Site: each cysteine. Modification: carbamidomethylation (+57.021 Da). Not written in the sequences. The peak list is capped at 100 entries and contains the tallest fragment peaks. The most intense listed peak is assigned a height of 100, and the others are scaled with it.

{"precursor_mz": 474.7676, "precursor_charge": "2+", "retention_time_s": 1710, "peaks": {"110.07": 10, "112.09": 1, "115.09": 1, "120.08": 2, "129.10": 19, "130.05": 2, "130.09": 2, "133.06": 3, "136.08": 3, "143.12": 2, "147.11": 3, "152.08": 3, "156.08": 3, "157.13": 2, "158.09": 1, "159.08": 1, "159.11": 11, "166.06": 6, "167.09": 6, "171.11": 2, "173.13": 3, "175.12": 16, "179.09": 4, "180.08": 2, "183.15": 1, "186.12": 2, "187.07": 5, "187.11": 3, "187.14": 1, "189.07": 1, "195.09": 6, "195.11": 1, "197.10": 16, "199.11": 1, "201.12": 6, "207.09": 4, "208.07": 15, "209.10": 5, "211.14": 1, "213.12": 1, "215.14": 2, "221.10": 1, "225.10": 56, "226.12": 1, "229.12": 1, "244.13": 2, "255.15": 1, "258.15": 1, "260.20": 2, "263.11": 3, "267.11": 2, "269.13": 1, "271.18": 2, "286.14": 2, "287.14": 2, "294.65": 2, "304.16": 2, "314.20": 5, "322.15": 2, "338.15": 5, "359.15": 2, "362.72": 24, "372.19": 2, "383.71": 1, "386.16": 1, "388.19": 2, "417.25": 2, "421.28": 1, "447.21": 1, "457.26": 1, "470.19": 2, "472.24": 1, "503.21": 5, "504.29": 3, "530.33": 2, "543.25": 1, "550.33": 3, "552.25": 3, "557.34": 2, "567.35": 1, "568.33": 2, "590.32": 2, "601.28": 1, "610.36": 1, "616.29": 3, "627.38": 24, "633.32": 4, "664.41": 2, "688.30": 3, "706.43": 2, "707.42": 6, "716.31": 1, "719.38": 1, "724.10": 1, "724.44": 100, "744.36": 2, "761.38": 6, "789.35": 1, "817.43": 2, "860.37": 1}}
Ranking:
* SHPPLLER (99%)
Modifications: none
Chemical formula: C42H69N13O12
Theoretical neutral mass: 947.5189 Da
Explained intensity: 57%
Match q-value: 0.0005
Organism: Danio rerio
Neutral mass: 947.521 Da
Order not fixed by the main ion series: S1-H2
Fragment ions:
175.12	y1
304.16	y2
417.25	y3
530.33	y4
627.38	y5
314.20	y5++
724.44	y6
362.72	y6++
225.10	b2
322.15	b3
158.09	y1-NH3
287.14	y2-NH3
610.36	y5-NH3
706.43	y6-H2O
707.42	y6-NH3
207.09	b2-H2O
197.10	a2
183.15	int(PL-CO)
195.11	int(PP)
211.14	int(PL)
421.28	int(PPLL)
550.33	int(PPLLE)
110.07	Imm-H
112.09	Imm-R-NH3

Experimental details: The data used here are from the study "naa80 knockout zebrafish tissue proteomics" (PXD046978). organism=Danio rerio. The sample: material: gut; genotype: wild type. Proteolysis was carried out with trypsin. Spectra from Orbitrap Exploris 480, fragmentation method HCD.